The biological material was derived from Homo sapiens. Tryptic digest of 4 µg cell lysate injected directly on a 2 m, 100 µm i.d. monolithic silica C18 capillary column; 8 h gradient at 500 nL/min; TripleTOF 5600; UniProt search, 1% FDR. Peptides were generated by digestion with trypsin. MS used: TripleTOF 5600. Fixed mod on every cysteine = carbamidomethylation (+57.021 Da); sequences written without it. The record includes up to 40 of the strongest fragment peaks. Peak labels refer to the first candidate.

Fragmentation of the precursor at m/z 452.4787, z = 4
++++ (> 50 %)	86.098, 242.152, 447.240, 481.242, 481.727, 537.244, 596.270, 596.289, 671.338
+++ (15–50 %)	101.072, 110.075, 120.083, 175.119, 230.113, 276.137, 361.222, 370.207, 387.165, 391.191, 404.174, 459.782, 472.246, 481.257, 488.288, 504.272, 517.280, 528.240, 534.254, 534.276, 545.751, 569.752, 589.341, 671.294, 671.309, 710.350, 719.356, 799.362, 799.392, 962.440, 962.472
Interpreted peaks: [(175.12, "y1"), (534.25, "y5"), (671.31, "y6"), (799.39, "y7"), (962.44, "y8"), (481.73, "y8(2+)"), (545.75, "y9(2+)"), (596.27, "y10(2+)"), (719.36, "y12(2+)"), (242.15, "b3"), (370.21, "b4"), (517.28, "b5"), (391.19, "y7-18(2+)"), (537.24, "y9-17(2+)"), (710.35, "y12-18(2+)"), (101.07, "a2"), (230.11, "int TQ"), (488.29, "int IQFV"), (86.10, "Imm-L/I"), (120.08, "Imm-F")]
Proposed sequence: GAIQFVTQYQHSSGQR
Match confidence: 0.99
Mods: none | Molecular formula: C78H119N25O25 | Calculated mass: 1805.8809 Da | Precursor error: +2.7 ppm | Matched intensity: 55% | Backbone bonds with an ion: 10 of 15 | Source protein: Protein transport protein Sec23A (SEC23A, Q15436) | Protein positions: 477-492 | Taxon: Homo sapiens | Observed mass: 1805.886 Da | Order not fixed by the main ion series: G1-I3, S12-Q15